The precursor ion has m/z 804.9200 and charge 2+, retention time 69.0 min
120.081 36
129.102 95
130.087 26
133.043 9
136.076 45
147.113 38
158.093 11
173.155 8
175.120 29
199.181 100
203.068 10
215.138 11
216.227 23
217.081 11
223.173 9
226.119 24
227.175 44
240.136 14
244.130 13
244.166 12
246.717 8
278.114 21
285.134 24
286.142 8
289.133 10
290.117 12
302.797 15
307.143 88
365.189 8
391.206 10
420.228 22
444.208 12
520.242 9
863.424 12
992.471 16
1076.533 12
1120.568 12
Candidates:
1. LIFDKENSELIC[+57.0215]K (confidence 99%)
Formula: C71H117N17O23S; Theoretical neutral mass: 1607.8229 Da; Matched intensity: 67%; Protein: UPF0434 protein PMI0721 (PMI0721, B4ET33); Residues: 18-30; Measured neutral mass: 1607.825 Da
Marked peaks:
* 120.081 = imm(F)
* 129.102 = y1-H2O
* 130.087 = y1-NH3
* 133.043 = imm(C(cam))
* 147.113 = y1
* 199.181 = a2
* 217.081 = internal SE
* 227.175 = b2
* 244.130 = internal DK
* 289.133 = y2-H2O
* 290.117 = y2-NH3
* 307.143 = y2
* 420.228 = y3
* 444.208 = internal NSEL
* 520.242 = internal FDKE
* 863.424 = y7
* 992.471 = y8
* 1076.533 = b9
* 1120.568 = y9

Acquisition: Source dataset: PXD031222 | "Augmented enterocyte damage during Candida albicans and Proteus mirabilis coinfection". Species listed for the study: Candida albicans and Proteus mirabilis HI4320. Conditions of this sample: strain: HI4320; medium: KBM cell culture medium; treatment: none (unconditioned medium); time: 5 h. The proteins had been digested by trypsin. Data acquired on Q Exactive HF.